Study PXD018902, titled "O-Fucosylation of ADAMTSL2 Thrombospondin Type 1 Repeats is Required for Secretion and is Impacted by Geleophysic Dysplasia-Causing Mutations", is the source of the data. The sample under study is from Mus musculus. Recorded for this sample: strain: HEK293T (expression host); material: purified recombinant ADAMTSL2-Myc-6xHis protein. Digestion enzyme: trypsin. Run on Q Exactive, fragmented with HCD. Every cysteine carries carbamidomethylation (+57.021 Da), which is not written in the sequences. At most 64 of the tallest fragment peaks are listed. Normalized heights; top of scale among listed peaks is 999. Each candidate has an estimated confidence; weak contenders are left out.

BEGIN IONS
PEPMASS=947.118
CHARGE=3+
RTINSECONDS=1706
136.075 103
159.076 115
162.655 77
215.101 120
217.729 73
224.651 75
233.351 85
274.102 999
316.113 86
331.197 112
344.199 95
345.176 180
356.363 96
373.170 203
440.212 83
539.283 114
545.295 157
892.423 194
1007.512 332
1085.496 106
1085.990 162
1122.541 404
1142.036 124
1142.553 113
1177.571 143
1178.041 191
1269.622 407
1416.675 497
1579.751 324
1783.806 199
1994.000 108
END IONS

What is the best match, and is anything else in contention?
SADVLALADEAGFYFFN(deam)GNYKVDSPK 0.98

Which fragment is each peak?
136.075 → Imm-Y
159.076 → b_2
215.101 → y_4-NH3^2
274.102 → b_3
316.113 → int(ADE)
331.197 → y_3
345.176 → a_4
373.170 → b_4
539.283 → b_6-H2O
545.295 → y_5
892.423 → y_15^2
1007.512 → y_9
1085.496 → y_19^2
1085.990 → y_19^2 13C
1122.541 → y_10
1142.036 → y_20^2
1177.571 → y_21^2
1269.622 → y_11
1416.675 → y_12
1579.751 → y_13
1783.806 → y_15

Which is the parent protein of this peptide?
ADAMTS-like protein 2 (Adamtsl2, Q7TSK7), residues 250 to 275.

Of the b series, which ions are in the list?
b2, b3 and b4.

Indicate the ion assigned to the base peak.
The ion b_3 gives the peak at m/z 274.102; it corresponds to the first 3 residues (SAD), charge 1+.

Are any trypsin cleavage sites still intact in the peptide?
Cleavage did not occur after K21; the total is 1.